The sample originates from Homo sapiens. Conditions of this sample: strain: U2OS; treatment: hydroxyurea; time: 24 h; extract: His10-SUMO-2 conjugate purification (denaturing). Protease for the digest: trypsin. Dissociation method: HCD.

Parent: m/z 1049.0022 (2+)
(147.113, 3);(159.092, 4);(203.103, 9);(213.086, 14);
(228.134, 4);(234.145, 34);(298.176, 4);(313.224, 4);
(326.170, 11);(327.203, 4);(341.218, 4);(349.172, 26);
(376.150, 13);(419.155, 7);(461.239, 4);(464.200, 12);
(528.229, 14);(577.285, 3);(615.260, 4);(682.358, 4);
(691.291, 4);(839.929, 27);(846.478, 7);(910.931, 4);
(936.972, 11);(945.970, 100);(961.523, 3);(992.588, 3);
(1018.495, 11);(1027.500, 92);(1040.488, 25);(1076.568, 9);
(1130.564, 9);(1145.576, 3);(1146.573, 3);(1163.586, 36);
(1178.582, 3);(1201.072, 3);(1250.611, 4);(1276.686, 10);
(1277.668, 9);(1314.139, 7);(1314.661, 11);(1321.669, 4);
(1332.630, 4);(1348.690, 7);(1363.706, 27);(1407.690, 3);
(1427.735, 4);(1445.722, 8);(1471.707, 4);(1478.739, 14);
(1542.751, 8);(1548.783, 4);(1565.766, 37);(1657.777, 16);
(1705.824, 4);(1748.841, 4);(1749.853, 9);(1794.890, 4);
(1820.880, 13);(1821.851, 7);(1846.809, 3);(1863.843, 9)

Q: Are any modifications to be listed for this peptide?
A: Yes, it is modified: carbamylation on the N-terminus.

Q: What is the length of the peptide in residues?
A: It has 18 residues.

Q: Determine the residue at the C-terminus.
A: K, lysine.

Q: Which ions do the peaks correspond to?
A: [(147.113, "y1"), (213.086, "internal-PD"), (234.145, "y2"), (326.170, "internal-PDI"), (349.172, "y3"), (419.155, "b3"), (464.200, "y4"), (528.229, "internal-PDISD"), (577.285, "y5"), (615.260, "internal-PDISDS"), (682.358, "y12 2+"), (839.929, "y15 2+"), (846.478, "y7"), (936.972, "y17-H2O 2+"), (945.970, "y17 2+"), (1040.488, "p-NH3 2+"), (1076.568, "y9"), (1145.576, "y10-H2O"), (1146.573, "y10-NH3"), (1163.586, "y10"), (1276.686, "y11"), (1363.706, "y12"), (1478.739, "y13"), (1565.766, "y14"), (1748.841, "b15"), (1749.853, "b15 iso1"), (1863.843, "b16")]

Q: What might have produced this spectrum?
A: [Carbamyl]-YPDISDSISTERILDDSK
ID confidence: near certain

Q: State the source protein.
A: MAX gene-associated protein (MGA, Q8IWI9), residues 553 to 570.

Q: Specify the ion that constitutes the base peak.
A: The peak at m/z 945.970 comes from y17 2+, that is, the last 17 residues (PDISDSISTERILDDSK), charge 2+.

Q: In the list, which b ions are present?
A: b3, b15 and b16.